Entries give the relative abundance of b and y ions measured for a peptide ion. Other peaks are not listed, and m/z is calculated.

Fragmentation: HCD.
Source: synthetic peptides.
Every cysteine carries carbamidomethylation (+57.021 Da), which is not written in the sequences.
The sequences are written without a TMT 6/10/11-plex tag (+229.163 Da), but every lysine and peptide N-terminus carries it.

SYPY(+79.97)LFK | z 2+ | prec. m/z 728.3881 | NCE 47
317.20 1000 <b1> | 376.28 350 <y1> | 480.27 300 <b2> | 488.76 20 <y5++> |
523.34 180 <y2> | 577.32 30 <b3> | 636.43 90 <y3> | 820.35 30 <b4> |
879.46 20 <y4> | 976.51 40 <y5>

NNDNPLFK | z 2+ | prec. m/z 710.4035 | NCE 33
344.21 200 <b1> | 376.28 510 <y1> | 458.26 110 <b2> | 523.34 320 <y2> |
573.28 1000 <b3> | 636.43 70 <y3> | 687.33 540 <b4> | 733.48 610 <y4> |
784.38 70 <b5> | 847.52 610 <y5> | 897.46 190 <b6> | 962.55 70 <y6> |
1044.53 140 <b7> | 1076.59 80 <y7>

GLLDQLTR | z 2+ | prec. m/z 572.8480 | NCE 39
175.12 530 <y1> | 276.17 70 <y2> | 287.19 110 <b1> | 389.25 40 <y3> |
400.28 270 <b2> | 513.36 260 <b3> | 517.31 980 <y4> | 628.39 1000 <b4> |
632.34 50 <y5> | 745.42 60 <y6> | 756.45 480 <b5> | 858.50 60 <y7> |
869.53 200 <b6> | 970.58 130 <b7>